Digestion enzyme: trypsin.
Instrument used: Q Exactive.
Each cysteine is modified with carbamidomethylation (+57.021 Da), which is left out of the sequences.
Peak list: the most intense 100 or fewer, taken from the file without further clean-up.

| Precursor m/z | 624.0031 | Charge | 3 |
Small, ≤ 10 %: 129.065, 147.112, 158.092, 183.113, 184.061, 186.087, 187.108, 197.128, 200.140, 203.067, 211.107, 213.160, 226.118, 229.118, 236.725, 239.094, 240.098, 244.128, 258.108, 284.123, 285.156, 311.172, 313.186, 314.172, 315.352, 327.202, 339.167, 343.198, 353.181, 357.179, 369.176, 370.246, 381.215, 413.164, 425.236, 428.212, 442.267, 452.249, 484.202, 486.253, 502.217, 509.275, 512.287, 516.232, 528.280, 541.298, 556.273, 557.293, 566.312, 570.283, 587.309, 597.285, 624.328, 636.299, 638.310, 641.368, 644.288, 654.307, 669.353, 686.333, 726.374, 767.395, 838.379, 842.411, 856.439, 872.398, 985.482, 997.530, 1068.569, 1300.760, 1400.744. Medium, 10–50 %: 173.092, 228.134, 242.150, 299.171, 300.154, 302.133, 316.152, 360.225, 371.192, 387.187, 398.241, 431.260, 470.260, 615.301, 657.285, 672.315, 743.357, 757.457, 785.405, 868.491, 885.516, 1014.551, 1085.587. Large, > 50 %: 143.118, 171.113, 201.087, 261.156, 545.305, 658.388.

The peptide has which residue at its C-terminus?
K (lysine).

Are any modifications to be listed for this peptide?
No, none.

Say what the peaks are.
658.39,y6
143.12,a2
201.09,int. AE
171.11,b2
545.31,y5
261.16,y2
757.46,y7
431.26,y4
242.15,b3
1085.59,y10
1014.55,y9
885.52,y8
371.19,b4
785.41,b8
868.49,y8-NH3
300.15,int. AEV
360.23,y3
173.09,int. AE-CO
672.32,b7
398.24,int. VLNA
387.19,int. AEVS
470.26,b5
299.17,int. LNA
228.13,int. QV
316.15,int. EVS
302.13,int. VSD
1400.74,y13
528.28,y5-NH3
147.11,y1
240.10,int. EQ-H2O
285.16,int. NAV
442.27,a5
654.31,b7-H2O
343.20,y3-NH3
244.13,y2-NH3
856.44,b9
997.53,y9-NH3
229.12,int. EV
258.11,int. EQ
186.09,int. NA
452.25,b5-H2O
557.29,b6
357.18,int. EQV
428.21,int. AEQV
284.12,int. VSD-H2O
211.11,int. EV-H2O
641.37,y6-NH3
339.17,int. EQV-H2O
158.09,int. NA-CO
767.40,b8-H2O
200.14,int. QV-CO
314.17,int. LAE
203.07,int. SD
1068.57,y10-NH3
985.48,b10
327.20,int. VLN
353.18,b4-H2O
187.11,int. VS
213.16,int. VL

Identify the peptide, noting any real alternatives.
- GLAEVSDIAEQVLNAVNK - 0.99

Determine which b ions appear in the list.
b2, b3, b4, b5, b6, b7, b8, b9 and b10.

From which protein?
Retinoid-inducible serine carboxypeptidase (Scpep1, Q920A6), residues 226 to 243.

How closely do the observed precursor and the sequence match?
The calculated value is m/z 624.0021, and the resulting error is +1.7 ppm.